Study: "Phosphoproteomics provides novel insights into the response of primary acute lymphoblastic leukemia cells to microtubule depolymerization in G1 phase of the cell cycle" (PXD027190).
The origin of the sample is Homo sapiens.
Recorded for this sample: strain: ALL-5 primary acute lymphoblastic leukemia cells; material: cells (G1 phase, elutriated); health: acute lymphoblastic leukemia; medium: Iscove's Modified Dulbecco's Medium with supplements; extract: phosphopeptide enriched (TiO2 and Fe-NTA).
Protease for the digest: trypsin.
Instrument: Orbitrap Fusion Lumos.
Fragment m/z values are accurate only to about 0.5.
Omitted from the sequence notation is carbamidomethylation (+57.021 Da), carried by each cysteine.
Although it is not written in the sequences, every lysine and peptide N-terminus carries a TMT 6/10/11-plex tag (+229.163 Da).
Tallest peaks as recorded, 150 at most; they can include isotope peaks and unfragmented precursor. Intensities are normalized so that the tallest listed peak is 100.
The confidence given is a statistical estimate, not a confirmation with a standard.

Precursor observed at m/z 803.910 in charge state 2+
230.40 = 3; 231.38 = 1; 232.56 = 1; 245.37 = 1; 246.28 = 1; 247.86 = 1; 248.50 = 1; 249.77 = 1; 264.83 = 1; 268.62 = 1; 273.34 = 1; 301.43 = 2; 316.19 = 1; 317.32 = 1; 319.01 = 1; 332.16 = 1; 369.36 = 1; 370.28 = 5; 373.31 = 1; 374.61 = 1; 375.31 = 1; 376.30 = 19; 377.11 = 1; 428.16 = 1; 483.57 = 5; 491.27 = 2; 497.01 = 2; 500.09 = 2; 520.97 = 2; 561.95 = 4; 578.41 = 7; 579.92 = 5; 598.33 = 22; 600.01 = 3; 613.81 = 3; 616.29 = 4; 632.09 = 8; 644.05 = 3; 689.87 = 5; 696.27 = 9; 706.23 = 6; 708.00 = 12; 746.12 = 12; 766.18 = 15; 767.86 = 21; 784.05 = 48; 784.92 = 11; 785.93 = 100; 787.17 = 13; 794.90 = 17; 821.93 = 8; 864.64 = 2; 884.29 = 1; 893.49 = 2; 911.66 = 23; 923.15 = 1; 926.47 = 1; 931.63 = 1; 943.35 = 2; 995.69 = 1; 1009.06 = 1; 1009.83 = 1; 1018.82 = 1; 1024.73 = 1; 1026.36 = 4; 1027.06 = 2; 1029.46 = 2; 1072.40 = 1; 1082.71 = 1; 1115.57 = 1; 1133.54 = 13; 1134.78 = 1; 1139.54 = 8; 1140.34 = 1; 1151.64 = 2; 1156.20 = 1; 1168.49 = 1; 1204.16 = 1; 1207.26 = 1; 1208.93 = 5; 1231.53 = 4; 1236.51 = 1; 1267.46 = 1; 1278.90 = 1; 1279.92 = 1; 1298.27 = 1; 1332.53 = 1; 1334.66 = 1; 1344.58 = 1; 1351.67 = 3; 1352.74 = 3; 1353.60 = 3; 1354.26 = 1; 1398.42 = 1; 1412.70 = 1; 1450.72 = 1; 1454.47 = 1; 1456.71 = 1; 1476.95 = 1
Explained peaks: [(376.30, "y1"), (491.27, "y2"), (578.41, "y3"), (911.66, "y6"), (1026.36, "y7"), (1139.54, "y8"), (301.43, "b1"), (696.27, "b4"), (1231.53, "b9"), (370.28, "b2-98"), (483.57, "b3-98"), (598.33, "b4-98"), (1133.54, "b9-98"), (794.90, "precursor-18^2"), (377.11, "y1+i"), (1140.34, "y8+i")]
Candidates:
- AS(ph)LDSVFSDK - secure, 99%
Modifications: phosphorylation on S2
Chemical formula: C62[13C]8H114N13[15N]2O25P
Share of listed intensity explained: 29%
Bonds covered: 7 of 9
Protein's organism: Homo sapiens
Precursor neutral mass: 1605.805 Da